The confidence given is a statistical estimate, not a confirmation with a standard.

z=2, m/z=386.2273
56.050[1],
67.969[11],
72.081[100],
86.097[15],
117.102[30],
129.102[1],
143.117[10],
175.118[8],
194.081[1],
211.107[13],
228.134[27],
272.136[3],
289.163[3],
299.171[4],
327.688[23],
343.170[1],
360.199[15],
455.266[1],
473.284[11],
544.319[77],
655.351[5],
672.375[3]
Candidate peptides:
#1 VQAIANR [almost certain]
Mods: none; Molecular formula: C32H58N12O10; Calculated mass: 770.4399 Da; Precursor error: +0.2 ppm; Protein match: Peptidase M48 domain-containing protein (PP_0759, Q88PT9); Location: 85-91; Measured neutral mass: 770.440 Da; Stretches of unproven order: none
What each peak is: 72.081: imm V, 86.097: imm L/I, 175.118: y(1), 211.107: b(2)-NH3, 228.134: b(2), 272.136: y(2)-NH3, 289.163: y(2), 299.171: b(3), 343.170: y(3)-NH3, 360.199: y(3), 473.284: y(4), 544.319: y(5), 655.351: y(6)-NH3, 672.375: y(6)

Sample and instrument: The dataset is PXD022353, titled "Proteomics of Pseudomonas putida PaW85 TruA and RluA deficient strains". Source species: Pseudomonas putida KT2440. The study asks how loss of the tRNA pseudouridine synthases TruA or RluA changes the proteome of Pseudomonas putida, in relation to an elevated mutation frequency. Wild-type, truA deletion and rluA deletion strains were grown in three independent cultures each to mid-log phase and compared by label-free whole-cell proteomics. Conditions of this sample: strain: PaW85 (KT2440 isogenic); material: whole cells; genotype: wild type; medium: M9 glucose + casamino acids; time: mid-log phase. The digest was prepared with trypsin. Data were collected on LTQ Orbitrap XL.